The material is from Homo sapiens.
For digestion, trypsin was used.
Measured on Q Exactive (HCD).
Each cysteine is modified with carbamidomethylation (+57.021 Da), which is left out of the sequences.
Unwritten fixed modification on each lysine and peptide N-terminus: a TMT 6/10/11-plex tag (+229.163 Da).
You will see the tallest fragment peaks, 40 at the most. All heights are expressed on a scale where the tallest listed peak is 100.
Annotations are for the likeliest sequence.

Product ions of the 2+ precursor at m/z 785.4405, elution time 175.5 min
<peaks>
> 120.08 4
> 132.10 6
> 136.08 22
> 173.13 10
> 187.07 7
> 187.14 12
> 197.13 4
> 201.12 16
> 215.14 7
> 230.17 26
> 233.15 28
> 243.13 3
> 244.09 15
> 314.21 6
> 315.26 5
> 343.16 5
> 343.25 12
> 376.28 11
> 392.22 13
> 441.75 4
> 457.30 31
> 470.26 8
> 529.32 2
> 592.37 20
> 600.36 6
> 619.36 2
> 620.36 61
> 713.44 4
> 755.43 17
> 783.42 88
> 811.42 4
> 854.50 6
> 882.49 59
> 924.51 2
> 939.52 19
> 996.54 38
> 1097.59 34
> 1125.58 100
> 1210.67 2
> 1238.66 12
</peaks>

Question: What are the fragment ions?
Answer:
132.10 y1 +I
233.15 y2 +T
343.25 b1 +L
457.30 b2 +N
620.36 b3 +Y
783.42 b4 +Y
882.49 b5 +V
939.52 b6 +G
996.54 b7 +G
1125.58 b8 +E
1238.66 b9 +I
215.14 y2-18
314.21 y3-18
315.26 a1
592.37 a3
755.43 a4
854.50 a5
1097.59 a8
1210.67 a9
173.13 int(VT-28)
187.07 int(GE)
201.12 int(VT)
243.13 int(EI)
244.09 int(GGE)
343.16 int(VGGE)
136.08 imm. Y
230.17 cleaved tag

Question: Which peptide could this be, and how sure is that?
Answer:
  LNYYVGGEIVTI (confidence 99%)

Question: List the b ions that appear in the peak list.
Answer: b1, b2, b3, b4, b5, b6, b7, b8 and b9.

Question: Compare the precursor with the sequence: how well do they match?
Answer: The deviation from the calculated m/z of 785.4399 is +0.7 ppm.

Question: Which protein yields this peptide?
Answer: Coatomer subunit beta' (COPB2, P35606), residues 543 to 554.

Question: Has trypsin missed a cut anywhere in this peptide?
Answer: Zero.